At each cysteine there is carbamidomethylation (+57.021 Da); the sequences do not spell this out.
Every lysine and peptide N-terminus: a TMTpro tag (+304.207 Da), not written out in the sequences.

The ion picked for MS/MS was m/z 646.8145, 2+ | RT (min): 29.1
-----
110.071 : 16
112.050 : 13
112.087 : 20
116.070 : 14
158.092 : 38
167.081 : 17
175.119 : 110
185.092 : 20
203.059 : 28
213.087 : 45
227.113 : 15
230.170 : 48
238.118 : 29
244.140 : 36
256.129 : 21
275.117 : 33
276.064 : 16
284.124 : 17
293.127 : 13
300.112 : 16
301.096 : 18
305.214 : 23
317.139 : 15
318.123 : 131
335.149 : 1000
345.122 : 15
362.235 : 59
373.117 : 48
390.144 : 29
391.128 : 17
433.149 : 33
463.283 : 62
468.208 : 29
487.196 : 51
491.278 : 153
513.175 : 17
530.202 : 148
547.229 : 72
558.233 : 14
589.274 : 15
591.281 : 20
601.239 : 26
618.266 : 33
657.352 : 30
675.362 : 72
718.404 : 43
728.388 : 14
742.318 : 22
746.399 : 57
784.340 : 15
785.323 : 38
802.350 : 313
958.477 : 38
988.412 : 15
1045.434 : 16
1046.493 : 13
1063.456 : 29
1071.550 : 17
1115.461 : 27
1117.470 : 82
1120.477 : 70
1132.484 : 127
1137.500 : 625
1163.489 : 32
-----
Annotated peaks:
| m/z | ion |
|---|---|
| 175.119 | y1 |
| 335.149 | y2 |
| 547.229 | y4 |
| 618.266 | y5 |
| 802.350 | y7 |
| 362.235 | b1 |
| 491.278 | b2 |
| 675.362 | b4 |
| 746.399 | b5 |
| 958.477 | b7 |
| 158.092 | y1-NH3 |
| 317.139 | y2-H2O |
| 318.123 | y2-NH3 |
| 433.149 | y3-NH3 |
| 530.202 | y4-NH3 |
| 601.239 | y5-NH3 |
| 784.340 | y7-H2O |
| 785.323 | y7-NH3 |
| 657.352 | b4-H2O |
| 728.388 | b5-H2O |
| 463.283 | a2 |
| 718.404 | a5 |
| 167.081 | int PS-H2O |
| 185.092 | int PS |
| 213.087 | int PD |
| 238.118 | int PSA-H2O |
| 256.129 | int PSA |
| 276.064 | int DC |
| 284.124 | int APD |
| 373.117 | int PDC |
| 468.208 | int PSAPD |
| 112.087 | immonium R-NH3 |
| 305.214 | intact tag |
Top candidate: GEPSAPDCR (very high, 99%)
Modified residues: only the fixed ones; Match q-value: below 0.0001; Source protein: Rho guanine nucleotide exchange factor 1 (Arhgef1, Q61210); Location: 275-283; Precursor neutral mass: 1291.614 Da; Order taken from the database: P3-S4, P6-D7

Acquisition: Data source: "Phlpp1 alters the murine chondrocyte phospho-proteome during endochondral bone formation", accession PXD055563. The sample analysed here came from Mus musculus. Sample details: material: chondrocytes; extract: total protein (unenriched); fraction: 09. The digestion used trypsin. Acquired on Orbitrap Fusion Lumos.